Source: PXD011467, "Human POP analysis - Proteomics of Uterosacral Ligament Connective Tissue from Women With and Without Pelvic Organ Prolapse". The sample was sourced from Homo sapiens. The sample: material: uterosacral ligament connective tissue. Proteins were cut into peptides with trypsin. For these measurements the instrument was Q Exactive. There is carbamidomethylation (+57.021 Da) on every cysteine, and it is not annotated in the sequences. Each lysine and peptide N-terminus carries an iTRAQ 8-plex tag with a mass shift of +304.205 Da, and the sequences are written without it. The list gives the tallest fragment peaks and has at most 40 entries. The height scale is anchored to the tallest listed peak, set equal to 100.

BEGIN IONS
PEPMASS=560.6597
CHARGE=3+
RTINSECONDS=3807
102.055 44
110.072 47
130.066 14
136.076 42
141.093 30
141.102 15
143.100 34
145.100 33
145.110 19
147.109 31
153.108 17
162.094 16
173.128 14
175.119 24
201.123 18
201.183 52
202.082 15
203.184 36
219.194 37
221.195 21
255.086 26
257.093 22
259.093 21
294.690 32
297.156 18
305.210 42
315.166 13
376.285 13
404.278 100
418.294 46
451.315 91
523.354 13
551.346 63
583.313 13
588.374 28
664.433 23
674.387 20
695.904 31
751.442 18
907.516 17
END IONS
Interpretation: VFLENVIRDAVT - 0.99
Chemical formula: C69[13C]7H126N19[15N]O22
Theoretical neutral mass: 1678.9561 Da
Precursor error: +0.7 ppm
Share of listed intensity explained: 32%
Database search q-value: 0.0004
Source protein: Histone H4 (H4C1, P62805)
Organism: Homo sapiens
Observed mass: 1678.957 Da
Cleavage: one end was not made by the enzyme
Order not shown by the fragments: E4-N5, I7-D9, A10-T12
Marked peaks: y1-H2O = 102.055, y2-H2O = 201.123, whole tag = 305.210, a1 = 376.285, b1 = 404.278, a2 = 523.354, b2 = 551.346, b3 = 664.433, y6 = 674.387, b9^2+ = 695.904, b5 = 907.516